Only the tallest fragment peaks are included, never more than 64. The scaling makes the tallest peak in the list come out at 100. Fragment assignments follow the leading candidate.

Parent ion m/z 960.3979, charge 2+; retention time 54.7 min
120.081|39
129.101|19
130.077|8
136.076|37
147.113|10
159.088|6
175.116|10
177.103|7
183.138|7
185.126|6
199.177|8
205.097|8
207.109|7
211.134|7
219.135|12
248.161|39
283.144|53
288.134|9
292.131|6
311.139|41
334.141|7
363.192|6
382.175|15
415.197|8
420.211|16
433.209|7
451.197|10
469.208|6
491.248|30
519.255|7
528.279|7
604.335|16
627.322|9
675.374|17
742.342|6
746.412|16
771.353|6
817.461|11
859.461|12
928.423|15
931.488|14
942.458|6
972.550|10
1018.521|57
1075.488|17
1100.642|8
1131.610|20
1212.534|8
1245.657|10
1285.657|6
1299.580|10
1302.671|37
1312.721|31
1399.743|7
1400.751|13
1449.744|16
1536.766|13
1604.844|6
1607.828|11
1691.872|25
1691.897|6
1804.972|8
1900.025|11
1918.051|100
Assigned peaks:
175.12 → y1 +R
627.32 → y5
742.34 → y6 +D
928.42 → y8 +GE
1075.49 → y9 +F
1212.53 → y10 +H
1299.58 → y11 +S
120.08 → immonium F
Best candidate: GDGDFESHFGEDFSAFR
Reliability: 0.90
Explained intensity: 11%; Bond coverage: 7 of 16; From protein: Fibrinogen alpha chain (EOD39_15605, A0A444UCK2); Observed mass: 1918.781 Da

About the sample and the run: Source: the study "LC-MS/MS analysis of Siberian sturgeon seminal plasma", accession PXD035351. Source species: Acipenser baerii. Conditions of this sample: material: seminal plasma; treatment: LH-RH injection. The protein sample was treated with trypsin for digestion. Acquisition was done on Orbitrap Exploris 480.